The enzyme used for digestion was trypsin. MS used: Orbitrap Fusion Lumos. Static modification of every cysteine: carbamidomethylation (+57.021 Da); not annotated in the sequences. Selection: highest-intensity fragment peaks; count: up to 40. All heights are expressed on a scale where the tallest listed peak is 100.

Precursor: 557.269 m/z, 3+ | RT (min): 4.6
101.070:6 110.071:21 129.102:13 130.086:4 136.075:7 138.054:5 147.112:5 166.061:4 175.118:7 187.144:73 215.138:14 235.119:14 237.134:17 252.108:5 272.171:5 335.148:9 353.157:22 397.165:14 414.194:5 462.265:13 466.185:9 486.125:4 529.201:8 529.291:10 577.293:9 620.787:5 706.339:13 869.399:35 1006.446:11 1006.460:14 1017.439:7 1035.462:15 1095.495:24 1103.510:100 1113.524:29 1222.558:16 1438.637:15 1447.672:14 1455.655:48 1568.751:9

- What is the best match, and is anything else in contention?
  TLTNHPHYEDSSLR (99%)

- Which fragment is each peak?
  y1+ = 175.118 | y4+ = 462.265 | y5+ = 577.293 | y6+ = 706.339 | y7+ = 869.399 | y8+ = 1006.460 | y9+ = 1103.510 | y10++ = 620.787 | y12+ = 1455.655 | y13+ = 1568.751 | b2+ = 215.138 | y10-H2O+ = 1222.558 | y12-NH3+ = 1438.637 | a2+ = 187.144 | int. HP = 235.119 | int. NH = 252.108 | int. TNH-H2O = 335.148 | int. TNH = 353.157 | immonium H = 110.071 | immonium Y = 136.075

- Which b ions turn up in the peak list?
  b2.